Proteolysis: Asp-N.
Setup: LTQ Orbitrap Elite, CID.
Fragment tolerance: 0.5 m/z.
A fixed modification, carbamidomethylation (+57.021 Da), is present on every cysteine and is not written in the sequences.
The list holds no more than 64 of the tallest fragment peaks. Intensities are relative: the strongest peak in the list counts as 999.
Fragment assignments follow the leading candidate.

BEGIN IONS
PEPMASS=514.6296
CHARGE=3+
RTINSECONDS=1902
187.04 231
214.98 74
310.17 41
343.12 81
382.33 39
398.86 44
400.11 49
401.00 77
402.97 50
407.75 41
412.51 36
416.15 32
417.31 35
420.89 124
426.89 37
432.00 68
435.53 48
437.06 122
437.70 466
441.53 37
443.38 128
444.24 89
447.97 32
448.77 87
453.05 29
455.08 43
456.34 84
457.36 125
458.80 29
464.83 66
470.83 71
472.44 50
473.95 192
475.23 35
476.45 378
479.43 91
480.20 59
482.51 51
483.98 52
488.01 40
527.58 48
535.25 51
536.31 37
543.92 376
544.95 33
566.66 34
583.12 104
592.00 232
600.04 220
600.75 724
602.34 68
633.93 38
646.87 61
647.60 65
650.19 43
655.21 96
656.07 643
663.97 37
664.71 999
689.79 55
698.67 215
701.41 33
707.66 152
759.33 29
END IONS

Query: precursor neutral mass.
That works out to 1540.867 Da: (m/z − 1.00728) × 3.

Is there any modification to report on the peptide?
No, none to report.

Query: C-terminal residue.
Lysine, i.e. K.

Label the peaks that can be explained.
759.33 y6 | 543.92 y9++ | 600.75 y10++ | 664.71 y11++ | 443.38 y11+++ | 476.45 y12+++ | 214.98 b2 | 343.12 b3 | 456.34 b4 | 655.21 b6 | 698.67 b12++ | 187.04 a2

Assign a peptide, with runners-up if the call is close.
1. DVQLAKKARQQEK	99%

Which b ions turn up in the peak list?
b2, b3, b4, b6 and b12.